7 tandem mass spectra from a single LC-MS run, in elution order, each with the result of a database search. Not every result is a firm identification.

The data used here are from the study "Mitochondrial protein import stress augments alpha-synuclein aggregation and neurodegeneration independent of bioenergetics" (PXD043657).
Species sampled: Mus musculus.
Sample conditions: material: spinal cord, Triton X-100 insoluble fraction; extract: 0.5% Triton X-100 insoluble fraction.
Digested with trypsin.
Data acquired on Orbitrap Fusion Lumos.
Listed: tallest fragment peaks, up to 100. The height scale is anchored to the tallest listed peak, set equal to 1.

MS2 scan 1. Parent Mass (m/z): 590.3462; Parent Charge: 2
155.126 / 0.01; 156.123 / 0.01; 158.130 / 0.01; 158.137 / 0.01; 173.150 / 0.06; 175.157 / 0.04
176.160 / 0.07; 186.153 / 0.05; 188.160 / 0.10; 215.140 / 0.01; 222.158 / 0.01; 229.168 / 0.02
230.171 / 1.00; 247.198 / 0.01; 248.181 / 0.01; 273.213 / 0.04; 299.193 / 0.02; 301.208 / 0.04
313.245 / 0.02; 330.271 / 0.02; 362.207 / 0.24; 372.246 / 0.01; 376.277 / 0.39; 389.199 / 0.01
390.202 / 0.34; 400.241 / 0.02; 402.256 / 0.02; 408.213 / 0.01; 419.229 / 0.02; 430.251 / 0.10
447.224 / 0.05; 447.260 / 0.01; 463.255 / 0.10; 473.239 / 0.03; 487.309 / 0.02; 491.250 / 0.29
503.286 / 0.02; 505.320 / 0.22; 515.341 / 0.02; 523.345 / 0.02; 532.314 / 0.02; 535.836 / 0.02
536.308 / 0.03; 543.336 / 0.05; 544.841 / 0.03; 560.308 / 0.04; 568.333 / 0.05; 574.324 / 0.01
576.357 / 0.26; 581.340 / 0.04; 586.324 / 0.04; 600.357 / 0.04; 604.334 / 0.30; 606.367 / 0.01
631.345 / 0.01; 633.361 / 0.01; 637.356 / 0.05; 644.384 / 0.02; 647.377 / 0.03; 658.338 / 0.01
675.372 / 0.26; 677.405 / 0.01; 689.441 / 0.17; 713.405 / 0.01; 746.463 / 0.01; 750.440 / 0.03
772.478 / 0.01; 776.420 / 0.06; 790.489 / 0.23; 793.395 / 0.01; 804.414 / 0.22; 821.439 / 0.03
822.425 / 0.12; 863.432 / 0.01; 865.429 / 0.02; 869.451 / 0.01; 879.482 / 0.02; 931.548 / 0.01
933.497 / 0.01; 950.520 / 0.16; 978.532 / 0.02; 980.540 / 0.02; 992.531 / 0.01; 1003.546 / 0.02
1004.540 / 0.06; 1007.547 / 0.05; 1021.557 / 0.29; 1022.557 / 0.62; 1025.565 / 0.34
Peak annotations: {"cleaved tag": 230.171, "y1": 376.277, "b5": 675.372, "y2": 505.320, "b6": 804.414, "a6": 776.420, "b1": 301.208, "p-H2O++": 581.340, "a1": 273.213, "a5": 647.377, "y2-H2O": 487.309, "y6": 879.482, "b3": 503.286, "y3": 606.367, "b4": 574.324, "y4": 677.405}
Candidate peptides:
- (tmt)-AMAATEK(tmt)	fairly high, 95%
Intensity explained: 32% | Backbone bonds with an ion: 5 of 6 | Protein: NADH dehydrogenase [ubiquinone] 1 alpha subcomplex subunit 7 (Ndufa7, Q9Z1P6) | Stretches of unproven order: M2-A3

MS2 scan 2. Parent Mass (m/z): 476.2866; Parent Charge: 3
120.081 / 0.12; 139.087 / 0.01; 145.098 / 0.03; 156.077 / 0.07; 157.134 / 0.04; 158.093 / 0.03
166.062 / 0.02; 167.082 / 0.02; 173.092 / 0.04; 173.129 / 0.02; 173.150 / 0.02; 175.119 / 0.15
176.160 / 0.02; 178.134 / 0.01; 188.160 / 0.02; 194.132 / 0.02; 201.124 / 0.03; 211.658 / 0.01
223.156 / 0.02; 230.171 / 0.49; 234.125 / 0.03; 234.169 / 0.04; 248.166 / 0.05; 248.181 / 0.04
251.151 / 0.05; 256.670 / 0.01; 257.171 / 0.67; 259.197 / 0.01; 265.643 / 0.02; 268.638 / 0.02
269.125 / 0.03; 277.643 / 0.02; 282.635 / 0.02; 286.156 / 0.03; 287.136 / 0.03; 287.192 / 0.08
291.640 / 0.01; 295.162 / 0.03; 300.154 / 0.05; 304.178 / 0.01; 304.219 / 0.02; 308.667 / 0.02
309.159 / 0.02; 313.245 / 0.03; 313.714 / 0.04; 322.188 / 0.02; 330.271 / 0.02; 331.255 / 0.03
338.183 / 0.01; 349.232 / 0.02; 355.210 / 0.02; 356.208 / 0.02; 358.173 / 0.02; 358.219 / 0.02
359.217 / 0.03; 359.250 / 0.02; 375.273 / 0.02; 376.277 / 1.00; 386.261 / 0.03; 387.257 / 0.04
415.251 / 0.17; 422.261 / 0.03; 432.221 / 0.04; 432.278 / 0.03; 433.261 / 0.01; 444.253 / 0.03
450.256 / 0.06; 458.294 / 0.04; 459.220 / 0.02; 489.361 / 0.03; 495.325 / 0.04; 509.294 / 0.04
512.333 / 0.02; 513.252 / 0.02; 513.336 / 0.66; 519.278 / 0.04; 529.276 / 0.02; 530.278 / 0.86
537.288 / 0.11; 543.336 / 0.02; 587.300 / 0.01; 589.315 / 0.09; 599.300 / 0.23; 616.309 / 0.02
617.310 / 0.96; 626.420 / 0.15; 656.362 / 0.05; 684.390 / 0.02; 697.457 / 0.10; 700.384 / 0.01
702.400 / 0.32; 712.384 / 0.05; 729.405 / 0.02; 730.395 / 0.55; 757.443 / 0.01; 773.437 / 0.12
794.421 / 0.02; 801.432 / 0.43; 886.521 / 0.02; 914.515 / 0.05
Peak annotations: {"y1": 376.277, "b4": 617.310, "b3": 530.278, "y2++": 257.171, "y2": 513.336, "b5": 730.395, "cleaved tag": 230.171, "b6": 801.432, "a5": 702.400, "b4-H2O": 599.300, "b2": 415.251, "y3": 626.420, "a6": 773.437, "y4": 697.457, "a4": 589.315, "b1": 287.192, "b7": 914.515, "internal LH": 251.151, "b5-H2O": 712.384, "y3++": 313.714, "y2-H2O": 495.325, "a2": 387.257, "internal SL": 201.124, "a7": 886.521, "internal LH-CO": 223.156, "y1-NH3": 359.250, "internal SL-CO": 173.129, "internal ALH": 322.188, "b3-NH3": 513.252, "y4++": 349.232, "a1": 259.197}
Candidate peptides:
- (tmt)-GQN(deam)SLALHK(tmt)	high, 99%
Intensity explained: 78% | Backbone bonds with an ion: 8 of 8 | Protein: Ras-related protein Ral-A (Rala, P63321) | Stretches of unproven order: none

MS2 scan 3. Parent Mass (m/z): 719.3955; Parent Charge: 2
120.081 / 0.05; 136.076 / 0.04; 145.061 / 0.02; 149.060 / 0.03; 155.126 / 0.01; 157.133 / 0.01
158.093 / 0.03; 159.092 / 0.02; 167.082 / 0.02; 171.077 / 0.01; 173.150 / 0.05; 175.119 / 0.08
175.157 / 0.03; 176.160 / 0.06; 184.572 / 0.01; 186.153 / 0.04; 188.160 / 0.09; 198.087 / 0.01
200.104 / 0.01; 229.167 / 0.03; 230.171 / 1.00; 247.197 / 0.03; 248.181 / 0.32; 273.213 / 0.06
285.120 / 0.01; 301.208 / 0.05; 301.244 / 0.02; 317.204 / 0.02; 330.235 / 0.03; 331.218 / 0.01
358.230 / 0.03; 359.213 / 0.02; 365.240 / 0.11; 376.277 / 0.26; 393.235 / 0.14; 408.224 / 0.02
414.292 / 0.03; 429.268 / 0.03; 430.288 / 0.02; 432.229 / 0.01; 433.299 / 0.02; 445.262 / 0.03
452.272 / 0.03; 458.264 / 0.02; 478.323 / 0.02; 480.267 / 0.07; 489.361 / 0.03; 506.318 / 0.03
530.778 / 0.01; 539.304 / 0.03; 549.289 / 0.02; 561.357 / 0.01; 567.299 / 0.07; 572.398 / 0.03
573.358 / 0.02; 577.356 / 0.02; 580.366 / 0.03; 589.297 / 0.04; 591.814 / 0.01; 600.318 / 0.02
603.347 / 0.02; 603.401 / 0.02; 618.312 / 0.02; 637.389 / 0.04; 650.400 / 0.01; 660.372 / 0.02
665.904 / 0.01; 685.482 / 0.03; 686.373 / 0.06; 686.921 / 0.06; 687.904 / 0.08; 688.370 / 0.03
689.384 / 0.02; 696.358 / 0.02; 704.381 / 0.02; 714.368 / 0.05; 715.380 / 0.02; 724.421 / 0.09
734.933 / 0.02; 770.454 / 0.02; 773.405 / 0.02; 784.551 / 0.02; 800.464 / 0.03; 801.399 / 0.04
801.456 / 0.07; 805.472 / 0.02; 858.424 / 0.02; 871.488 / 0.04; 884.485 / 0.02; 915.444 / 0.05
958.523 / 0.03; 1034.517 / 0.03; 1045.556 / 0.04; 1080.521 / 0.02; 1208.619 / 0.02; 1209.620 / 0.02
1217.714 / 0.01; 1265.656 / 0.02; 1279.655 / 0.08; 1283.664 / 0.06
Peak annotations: {"cleaved tag": 230.171, "y1": 376.277, "b1": 393.235, "a1": 365.240, "y5": 724.421, "b3": 567.299, "b2": 480.267, "a4": 686.373, "b4": 714.368, "b7": 915.444, "immonium F": 120.081, "y6": 871.488, "immonium Y": 136.076, "b5": 801.399, "y8": 1045.556, "y4": 637.389, "a2": 452.272, "y3": 580.366, "y2-NH3": 506.318, "a3": 539.304, "y7": 958.523, "b4-H2O": 696.358, "b3-H2O": 549.289, "b6": 858.424, "a5": 773.405}
Candidate peptides:
- (tmt)-YSSFSGGFK(tmt)	high, 99%
Intensity explained: 50% | Backbone bonds with an ion: 8 of 8 | Protein: von Willebrand factor A domain-containing protein 5A (Vwa5a, Q99KC8) | Stretches of unproven order: none

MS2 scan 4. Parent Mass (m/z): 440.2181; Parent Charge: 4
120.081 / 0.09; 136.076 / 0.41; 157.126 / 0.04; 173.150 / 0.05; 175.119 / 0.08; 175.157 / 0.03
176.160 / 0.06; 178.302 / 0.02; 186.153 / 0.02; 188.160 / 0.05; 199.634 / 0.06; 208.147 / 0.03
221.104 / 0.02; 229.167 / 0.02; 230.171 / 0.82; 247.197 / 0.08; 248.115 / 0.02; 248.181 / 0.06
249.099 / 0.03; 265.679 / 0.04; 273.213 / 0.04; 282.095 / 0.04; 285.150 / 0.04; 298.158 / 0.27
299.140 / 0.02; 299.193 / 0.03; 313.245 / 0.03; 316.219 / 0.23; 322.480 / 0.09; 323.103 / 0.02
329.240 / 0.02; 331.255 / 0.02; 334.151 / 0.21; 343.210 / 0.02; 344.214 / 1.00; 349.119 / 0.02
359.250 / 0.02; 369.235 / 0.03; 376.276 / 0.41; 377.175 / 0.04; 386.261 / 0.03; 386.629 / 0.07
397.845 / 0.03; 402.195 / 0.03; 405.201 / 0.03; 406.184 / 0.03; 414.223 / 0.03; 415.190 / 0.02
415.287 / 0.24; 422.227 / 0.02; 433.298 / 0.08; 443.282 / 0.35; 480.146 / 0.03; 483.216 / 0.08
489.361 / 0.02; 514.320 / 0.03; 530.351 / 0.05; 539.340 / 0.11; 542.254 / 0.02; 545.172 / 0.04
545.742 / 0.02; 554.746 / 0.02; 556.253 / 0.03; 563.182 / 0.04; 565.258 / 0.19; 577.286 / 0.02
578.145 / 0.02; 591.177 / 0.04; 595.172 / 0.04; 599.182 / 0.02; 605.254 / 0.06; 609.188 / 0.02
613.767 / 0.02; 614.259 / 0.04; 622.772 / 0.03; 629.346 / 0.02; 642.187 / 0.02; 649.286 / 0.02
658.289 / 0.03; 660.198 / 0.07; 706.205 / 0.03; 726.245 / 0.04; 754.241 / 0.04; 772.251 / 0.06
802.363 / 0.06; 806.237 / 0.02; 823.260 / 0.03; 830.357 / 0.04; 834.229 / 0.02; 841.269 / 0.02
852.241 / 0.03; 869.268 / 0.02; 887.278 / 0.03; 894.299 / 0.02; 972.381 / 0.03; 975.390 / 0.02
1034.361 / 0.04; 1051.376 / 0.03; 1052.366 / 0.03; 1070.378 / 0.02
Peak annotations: no assignments
Candidate peptides: no reliable match

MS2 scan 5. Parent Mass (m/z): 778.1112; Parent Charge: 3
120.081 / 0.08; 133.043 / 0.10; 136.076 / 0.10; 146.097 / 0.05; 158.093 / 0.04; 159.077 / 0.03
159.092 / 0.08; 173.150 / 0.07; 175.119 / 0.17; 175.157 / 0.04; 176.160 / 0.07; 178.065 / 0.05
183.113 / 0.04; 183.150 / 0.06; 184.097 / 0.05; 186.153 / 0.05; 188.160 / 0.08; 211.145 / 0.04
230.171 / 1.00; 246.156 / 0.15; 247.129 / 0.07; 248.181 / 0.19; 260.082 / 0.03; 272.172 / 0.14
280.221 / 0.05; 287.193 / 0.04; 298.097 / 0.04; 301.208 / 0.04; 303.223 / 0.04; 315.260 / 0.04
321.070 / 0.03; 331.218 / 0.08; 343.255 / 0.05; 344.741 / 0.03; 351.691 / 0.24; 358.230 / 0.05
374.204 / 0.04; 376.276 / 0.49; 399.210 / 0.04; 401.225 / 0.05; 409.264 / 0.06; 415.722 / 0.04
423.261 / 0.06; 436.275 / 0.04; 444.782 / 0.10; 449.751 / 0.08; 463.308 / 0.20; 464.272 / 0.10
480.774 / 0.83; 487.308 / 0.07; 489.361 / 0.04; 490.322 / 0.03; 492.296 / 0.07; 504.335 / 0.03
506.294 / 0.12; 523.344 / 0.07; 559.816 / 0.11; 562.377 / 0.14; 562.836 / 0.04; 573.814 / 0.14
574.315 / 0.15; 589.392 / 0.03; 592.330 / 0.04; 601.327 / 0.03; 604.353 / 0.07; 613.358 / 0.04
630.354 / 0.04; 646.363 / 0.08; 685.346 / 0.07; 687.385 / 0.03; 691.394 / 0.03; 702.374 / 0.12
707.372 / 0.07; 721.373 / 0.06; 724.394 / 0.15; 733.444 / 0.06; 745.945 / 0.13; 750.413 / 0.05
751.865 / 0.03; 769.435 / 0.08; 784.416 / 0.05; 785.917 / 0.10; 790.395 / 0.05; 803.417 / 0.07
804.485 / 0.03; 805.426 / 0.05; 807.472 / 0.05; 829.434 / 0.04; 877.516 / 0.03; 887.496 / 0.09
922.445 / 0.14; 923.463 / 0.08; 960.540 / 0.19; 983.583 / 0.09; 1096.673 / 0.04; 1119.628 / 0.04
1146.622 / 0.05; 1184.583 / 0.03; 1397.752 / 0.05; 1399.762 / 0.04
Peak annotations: {"cleaved tag": 230.171, "y1": 376.276, "b5++": 351.691, "y2": 463.308, "y3": 562.377, "b5": 702.374, "b8++": 506.294, "b13++": 785.917, "b7++": 449.751, "b5-NH3": 685.346, "b10-H2O++": 604.353, "b6++": 401.225, "b6-NH3": 784.416, "y13-NH3++": 807.472, "b14++": 829.434, "b10++": 613.358, "b9++": 562.836, "b1": 287.193, "y6": 877.516}
Candidate peptides:
- (tmt)-GSRGDVPILTTEDSIVSK(tmt)	high, 99%
Intensity explained: 32% | Backbone bonds with an ion: 13 of 17 | Protein: Metaxin (Mtx3, D3YTP3) | Stretches of unproven order: S2-D5, T11-E12

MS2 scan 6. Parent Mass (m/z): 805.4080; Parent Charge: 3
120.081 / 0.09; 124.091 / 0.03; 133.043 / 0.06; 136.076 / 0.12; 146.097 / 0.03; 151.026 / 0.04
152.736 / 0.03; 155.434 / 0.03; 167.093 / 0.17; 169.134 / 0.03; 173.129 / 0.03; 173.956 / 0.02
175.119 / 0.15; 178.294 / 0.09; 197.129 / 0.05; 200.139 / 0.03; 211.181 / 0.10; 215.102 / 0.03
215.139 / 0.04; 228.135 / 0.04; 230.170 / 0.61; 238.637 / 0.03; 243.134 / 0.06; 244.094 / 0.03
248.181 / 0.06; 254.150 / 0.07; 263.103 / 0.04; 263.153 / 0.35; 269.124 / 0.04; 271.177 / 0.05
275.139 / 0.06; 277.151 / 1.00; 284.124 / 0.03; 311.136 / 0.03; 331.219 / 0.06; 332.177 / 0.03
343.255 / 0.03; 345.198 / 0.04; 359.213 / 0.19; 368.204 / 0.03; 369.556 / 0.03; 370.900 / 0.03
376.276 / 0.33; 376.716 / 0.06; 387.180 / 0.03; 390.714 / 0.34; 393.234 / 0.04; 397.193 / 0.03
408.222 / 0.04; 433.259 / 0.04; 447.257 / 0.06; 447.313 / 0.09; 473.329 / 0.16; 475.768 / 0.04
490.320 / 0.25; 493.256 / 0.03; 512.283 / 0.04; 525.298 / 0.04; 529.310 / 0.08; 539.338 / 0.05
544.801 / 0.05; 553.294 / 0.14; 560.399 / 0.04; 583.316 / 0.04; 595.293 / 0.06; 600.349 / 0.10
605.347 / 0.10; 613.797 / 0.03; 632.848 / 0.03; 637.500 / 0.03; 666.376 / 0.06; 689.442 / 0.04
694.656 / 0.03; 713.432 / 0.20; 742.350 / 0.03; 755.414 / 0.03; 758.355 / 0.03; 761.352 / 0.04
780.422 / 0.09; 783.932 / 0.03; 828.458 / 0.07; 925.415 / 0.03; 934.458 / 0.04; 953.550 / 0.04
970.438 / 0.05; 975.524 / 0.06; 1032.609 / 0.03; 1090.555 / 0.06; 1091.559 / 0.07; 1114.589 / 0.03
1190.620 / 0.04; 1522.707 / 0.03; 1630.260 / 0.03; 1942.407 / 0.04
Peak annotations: {"b2++": 277.151, "cleaved tag": 230.170, "b4++": 390.714, "y7": 713.432, "b1": 359.213, "y1": 175.119, "b2": 553.294, "y6": 600.349, "immonium F": 120.081, "b4": 780.422, "y5": 529.310, "y8": 828.458, "y10 13C": 1091.559, "y9": 975.524, "y10": 1090.555, "b3": 666.376, "b5++": 447.257, "immonium C(cam)": 133.043, "a1": 331.219, "y2-NH3": 271.177, "y6-NH3": 583.316, "y14++": 761.352, "y5-NH3": 512.283, "y4-NH3++": 228.135, "a2": 525.298, "b6++": 475.768}
Candidate peptides:
- (tmt)-EH(cam)INLGC(cam)DVDFDIAGPSIR	medium, 75%

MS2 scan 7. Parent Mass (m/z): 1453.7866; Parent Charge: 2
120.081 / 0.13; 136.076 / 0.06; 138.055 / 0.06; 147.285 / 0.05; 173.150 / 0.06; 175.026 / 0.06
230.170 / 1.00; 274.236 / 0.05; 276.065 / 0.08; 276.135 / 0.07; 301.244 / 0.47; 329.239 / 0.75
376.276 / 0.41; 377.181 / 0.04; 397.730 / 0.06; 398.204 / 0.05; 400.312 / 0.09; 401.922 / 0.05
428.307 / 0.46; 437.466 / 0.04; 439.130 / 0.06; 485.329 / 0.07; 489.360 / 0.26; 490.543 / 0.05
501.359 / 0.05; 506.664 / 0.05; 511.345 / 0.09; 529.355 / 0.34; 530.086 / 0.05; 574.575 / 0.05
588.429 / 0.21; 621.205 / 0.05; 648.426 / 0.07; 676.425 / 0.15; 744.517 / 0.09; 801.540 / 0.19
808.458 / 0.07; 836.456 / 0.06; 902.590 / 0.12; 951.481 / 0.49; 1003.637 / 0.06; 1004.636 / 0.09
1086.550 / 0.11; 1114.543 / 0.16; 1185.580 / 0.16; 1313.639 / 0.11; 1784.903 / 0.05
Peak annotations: {"cleaved tag": 230.170, "b1": 329.239, "b6": 951.481, "a1": 301.244, "b2": 428.307, "y1": 376.276, "b3": 529.355, "y2": 489.360, "y3": 588.429, "y6": 801.540, "b7": 1114.543, "b8": 1185.580, "b4": 676.425, "immonium F": 120.081, "y7": 902.590, "b9": 1313.639, "a7": 1086.550, "a2": 400.312, "b3-H2O": 511.345, "y8 13C": 1004.636, "y5": 744.517, "internal C(cam)D": 276.065, "internal FQ": 276.135, "a4": 648.426, "a5": 808.458, "y8": 1003.637, "immonium Y": 136.076, "b5": 836.456, "internal C(cam)DY": 439.130, "a3": 501.359, "internal TFQ": 377.181}
Candidate peptides:
- (tmt)-VVTFC(cam)DYAQNTFQVTTGGVVLK(tmt) via the M+1 peak	high, 99%
Intensity explained: 89% | Backbone bonds with an ion: 16 of 21 | Stretches of unproven order: N10-V14, G18-V19